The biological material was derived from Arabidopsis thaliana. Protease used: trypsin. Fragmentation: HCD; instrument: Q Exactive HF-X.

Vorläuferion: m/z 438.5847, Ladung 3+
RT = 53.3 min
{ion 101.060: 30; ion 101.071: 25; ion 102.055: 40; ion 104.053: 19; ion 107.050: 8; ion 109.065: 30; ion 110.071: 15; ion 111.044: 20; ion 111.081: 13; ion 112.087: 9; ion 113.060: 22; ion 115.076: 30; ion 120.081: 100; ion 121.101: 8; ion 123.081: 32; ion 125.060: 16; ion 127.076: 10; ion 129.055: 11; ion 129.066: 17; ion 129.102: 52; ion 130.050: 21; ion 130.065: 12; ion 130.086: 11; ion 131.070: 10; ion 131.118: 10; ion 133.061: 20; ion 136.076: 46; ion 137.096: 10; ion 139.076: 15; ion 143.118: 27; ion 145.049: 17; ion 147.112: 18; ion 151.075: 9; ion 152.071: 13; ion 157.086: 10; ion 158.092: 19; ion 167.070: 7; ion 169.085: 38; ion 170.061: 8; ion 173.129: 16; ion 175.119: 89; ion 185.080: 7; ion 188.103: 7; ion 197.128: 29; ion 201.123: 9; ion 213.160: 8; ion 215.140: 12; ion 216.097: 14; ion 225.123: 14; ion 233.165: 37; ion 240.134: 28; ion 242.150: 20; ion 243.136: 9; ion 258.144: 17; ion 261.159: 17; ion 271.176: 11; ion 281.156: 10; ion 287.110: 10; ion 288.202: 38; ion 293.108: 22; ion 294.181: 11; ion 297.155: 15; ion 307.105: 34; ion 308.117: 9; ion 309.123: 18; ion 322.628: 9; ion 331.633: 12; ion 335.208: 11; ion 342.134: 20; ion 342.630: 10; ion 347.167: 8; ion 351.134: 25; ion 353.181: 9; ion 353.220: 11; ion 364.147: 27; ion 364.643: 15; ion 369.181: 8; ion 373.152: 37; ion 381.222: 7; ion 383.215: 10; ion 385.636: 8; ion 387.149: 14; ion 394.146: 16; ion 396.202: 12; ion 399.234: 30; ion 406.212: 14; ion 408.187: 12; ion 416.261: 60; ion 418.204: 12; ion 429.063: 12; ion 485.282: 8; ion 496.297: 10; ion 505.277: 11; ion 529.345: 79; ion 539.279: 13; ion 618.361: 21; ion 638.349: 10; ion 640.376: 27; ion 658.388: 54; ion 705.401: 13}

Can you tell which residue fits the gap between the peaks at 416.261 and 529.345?
gap=113.084; residue=leucine or isoleucine (L/I); residue mass=113.084

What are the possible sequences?
EKIEGVELQLR
Conf.: 99%

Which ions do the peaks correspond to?
m/z 101.071: imm(Q)
m/z 102.055: a1
m/z 112.087: imm(R-17)
m/z 158.092: y1-17
m/z 175.119: y1
m/z 240.134: b2-18
m/z 258.144: b2
m/z 271.176: y2-17
m/z 288.202: y2
m/z 353.220: b3-18
m/z 399.234: y3-17
m/z 416.261: y3
m/z 529.345: y4
m/z 539.279: b5-18
m/z 638.349: b6-18
m/z 640.376: y5-18
m/z 658.388: y5

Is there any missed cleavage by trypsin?
Count: 1. Location: after K2.

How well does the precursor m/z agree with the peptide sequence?
By calculation the m/z is 438.5856, which means an error of -2.1 ppm.